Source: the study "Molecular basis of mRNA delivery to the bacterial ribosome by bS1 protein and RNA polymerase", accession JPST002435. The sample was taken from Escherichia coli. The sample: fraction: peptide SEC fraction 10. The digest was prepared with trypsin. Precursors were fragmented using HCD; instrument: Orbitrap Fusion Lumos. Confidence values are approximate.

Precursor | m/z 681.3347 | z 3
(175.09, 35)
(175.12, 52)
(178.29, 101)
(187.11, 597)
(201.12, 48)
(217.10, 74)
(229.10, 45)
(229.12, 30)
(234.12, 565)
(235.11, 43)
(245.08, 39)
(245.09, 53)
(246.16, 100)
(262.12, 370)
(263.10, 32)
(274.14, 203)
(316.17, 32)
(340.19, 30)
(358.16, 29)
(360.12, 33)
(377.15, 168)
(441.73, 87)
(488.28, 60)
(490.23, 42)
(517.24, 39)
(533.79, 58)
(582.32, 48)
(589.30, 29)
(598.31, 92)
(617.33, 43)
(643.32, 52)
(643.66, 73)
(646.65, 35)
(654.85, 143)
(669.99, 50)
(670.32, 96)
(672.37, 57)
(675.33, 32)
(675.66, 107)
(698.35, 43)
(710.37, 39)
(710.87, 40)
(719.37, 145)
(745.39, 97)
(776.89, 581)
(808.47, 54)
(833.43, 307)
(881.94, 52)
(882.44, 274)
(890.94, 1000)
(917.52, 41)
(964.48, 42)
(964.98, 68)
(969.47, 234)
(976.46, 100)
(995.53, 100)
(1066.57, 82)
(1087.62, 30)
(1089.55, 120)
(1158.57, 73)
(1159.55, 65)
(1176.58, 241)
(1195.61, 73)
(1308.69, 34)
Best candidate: NFDIDELEALHQELEAR
Confidence: 99%
Chemical formula: C88H136N24O32; Monoisotopic mass: 2040.9752 Da; Precursor mass error: +3.4 ppm; Cleavages seen: 15 of 16; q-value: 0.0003; Protein match: Chromosome partition protein MukB (mukB, Q8XDG0); Location: 549-565; Order not fixed by the main ion series: L14-E15
Fragment matches: y1 = 175.12; int. DI-CO = 201.12; int. DI = 229.12; a2 = 234.12; int. FD-CO = 235.11; int. DE = 245.08; b2-NH3 = 245.09; y2 = 246.16; b2 = 262.12; int. FD = 263.10; int. IDE = 358.16; b3-NH3 = 360.12; b3 = 377.15; y7++ = 441.73; y4 = 488.28; b4 = 490.23; y9++ = 533.79; y10-H2O++ = 589.30; y10++ = 598.31; y5 = 617.33; y16+++ = 643.32; y16+++ isotope = 643.66; y11++ = 654.85; precursor-H2O+++ = 675.33; precursor-NH3+++ = 675.66; y12-H2O++ = 710.37; y12-H2O++ isotope = 710.87; y12++ = 719.37; y6 = 745.39; y13++ = 776.89; y14++ = 833.43; y15-H2O++ = 881.94; y7 = 882.44; y15++ = 890.94; y16++ = 964.48; y16++ isotope = 964.98; y8 = 995.53; y9 = 1066.57; y10 = 1195.61; y11 = 1308.69